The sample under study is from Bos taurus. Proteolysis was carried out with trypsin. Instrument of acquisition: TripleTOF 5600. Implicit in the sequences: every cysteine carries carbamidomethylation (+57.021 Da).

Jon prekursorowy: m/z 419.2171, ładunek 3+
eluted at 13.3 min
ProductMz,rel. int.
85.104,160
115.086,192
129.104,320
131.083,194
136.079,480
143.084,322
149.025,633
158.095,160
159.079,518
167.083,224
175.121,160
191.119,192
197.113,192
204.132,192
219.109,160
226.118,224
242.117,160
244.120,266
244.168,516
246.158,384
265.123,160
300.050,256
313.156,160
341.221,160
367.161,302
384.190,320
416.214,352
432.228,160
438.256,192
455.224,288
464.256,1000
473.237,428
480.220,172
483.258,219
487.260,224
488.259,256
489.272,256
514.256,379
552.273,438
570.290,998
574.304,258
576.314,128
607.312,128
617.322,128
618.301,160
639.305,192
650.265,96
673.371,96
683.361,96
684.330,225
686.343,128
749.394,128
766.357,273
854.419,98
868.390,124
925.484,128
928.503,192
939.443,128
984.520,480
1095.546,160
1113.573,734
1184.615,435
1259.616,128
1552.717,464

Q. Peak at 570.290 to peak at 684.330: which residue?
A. They sit 114.040 apart, and that matches asparagine (N) (residue mass 114.043).

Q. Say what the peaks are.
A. 204.132: y2, 416.214: y4, 570.290: y6, 684.330: y7, 925.484: y10, 159.079: b2, 473.237: b6, 686.343: b8, 129.104: y1-H2O, 552.273: y6-H2O, 313.156: b4-H2O, 384.190: b5-H2O, 455.224: b6-H2O, 131.083: a2, 367.161: PGPD internal

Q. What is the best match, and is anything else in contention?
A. ASATAAVNPGPDGK
Confidence: 90%

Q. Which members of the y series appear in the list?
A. y2, y4, y6, y7 and y10.

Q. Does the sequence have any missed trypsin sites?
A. No missed cleavages.

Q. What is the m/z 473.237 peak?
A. m/z 473.237 is labelled b6, which refers to the first 6 residues (ASATAA), charge 1+.